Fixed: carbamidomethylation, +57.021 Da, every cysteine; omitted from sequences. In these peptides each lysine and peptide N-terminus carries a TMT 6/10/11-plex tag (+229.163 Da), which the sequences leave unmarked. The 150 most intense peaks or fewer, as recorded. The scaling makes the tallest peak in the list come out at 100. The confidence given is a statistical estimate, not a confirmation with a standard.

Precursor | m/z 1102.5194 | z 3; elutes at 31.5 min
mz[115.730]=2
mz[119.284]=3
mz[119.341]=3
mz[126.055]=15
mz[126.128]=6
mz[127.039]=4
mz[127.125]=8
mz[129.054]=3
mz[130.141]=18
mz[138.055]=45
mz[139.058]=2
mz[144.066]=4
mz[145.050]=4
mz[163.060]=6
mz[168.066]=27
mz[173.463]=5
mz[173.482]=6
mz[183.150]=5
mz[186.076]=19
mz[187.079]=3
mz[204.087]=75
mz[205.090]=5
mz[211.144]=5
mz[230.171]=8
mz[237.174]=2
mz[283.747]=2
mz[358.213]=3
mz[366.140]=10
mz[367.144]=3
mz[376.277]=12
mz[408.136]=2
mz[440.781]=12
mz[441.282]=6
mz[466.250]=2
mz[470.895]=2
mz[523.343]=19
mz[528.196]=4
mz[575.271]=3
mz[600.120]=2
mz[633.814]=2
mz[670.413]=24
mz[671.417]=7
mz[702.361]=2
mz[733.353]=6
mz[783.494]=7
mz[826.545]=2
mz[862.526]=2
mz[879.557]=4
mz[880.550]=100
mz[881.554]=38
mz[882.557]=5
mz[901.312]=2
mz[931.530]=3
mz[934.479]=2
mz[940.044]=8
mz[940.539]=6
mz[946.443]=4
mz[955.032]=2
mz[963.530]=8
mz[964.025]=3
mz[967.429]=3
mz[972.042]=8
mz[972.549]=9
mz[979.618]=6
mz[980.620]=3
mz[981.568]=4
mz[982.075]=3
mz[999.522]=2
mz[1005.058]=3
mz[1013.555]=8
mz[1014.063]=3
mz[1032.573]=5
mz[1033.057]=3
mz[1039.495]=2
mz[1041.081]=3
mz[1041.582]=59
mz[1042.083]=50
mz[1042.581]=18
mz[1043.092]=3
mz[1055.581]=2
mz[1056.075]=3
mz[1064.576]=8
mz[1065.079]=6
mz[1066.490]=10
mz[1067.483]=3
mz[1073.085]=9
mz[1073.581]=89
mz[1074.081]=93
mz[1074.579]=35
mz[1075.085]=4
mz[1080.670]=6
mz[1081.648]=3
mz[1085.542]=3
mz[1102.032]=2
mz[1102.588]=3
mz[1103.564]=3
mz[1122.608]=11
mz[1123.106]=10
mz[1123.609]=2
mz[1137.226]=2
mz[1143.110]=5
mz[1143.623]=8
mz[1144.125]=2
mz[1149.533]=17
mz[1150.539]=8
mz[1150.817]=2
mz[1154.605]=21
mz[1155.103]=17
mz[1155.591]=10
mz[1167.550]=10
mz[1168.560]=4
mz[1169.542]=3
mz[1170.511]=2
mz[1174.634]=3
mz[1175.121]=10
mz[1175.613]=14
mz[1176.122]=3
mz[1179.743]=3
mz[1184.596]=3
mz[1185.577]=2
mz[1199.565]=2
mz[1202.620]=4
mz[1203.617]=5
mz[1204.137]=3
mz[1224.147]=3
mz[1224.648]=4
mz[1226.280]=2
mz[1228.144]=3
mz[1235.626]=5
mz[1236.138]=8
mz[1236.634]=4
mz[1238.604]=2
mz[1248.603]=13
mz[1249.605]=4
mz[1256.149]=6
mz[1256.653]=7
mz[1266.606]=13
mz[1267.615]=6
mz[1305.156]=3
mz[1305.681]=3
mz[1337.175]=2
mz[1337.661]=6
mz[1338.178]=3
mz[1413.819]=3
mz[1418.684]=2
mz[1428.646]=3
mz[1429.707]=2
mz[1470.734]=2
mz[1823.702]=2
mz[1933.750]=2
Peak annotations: [(376.277, "y1 +K"), (523.343, "y2 +F"), (670.413, "y3 +F"), (783.494, "y4 +L"), (880.550, "y5 +P"), (440.781, "y5 2+"), (979.618, "y6 +V"), (1080.670, "y7 +T"), (1179.743, "y8 +V"), (1413.819, "y10 +SM[Oxidation]"), (946.443, "b7-H2O"), (138.055, "ox HexNAc fragment"), (144.066, "ox HexNAc fragment"), (168.066, "ox HexNAc-2H2O"), (186.076, "ox HexNAc-H2O"), (204.087, "ox HexNAc"), (366.140, "ox HexHexNAc"), (528.196, "ox Hex2HexNAc"), (972.042, "Y0 2+"), (1073.581, "Y1 2+"), (1175.121, "Y2 2+"), (1256.149, "Y3 2+"), (1337.175, "Y4 2+"), (183.150, "int PL-CO"), (211.144, "int PL"), (358.213, "int PLF"), (230.171, "intact tag"), (126.128, "reporter ion"), (127.125, "reporter ion"), (130.141, "reporter ion"), (139.058, "ox HexNAc fragment 13C"), (187.079, "ox HexNAc-H2O 13C"), (205.090, "ox HexNAc 13C"), (367.144, "ox HexHexNAc 13C"), (441.282, "y5 2+ 13C"), (671.417, "y3 13C"), (881.554, "y5 13C"), (882.557, "y5 13C2"), (972.549, "Y0 2+ 13C"), (980.620, "y6 13C"), (1074.081, "Y1 2+ 13C"), (1074.579, "Y1 2+ 13C2"), (1075.085, "Y1 2+ 13C3"), (1175.613, "Y2 2+ 13C"), (1176.122, "Y2 2+ 13C2"), (1256.653, "Y3 2+ 13C")]
Proposed sequence: ANDSM[Oxidation]VTVPLFFK with an N-glycan of about 1362 Da, composition not settled [90%]
Neutral mass: 3304.536 Da

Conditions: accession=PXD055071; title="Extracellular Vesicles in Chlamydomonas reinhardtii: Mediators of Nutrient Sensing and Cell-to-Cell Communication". Sample: Chlamydomonas reinhardtii. Conditions of this sample: material: extracellular vesicles from culture medium. enzyme=trypsin. Mass spectrometer: Orbitrap Fusion. Fragmentation method: HCD.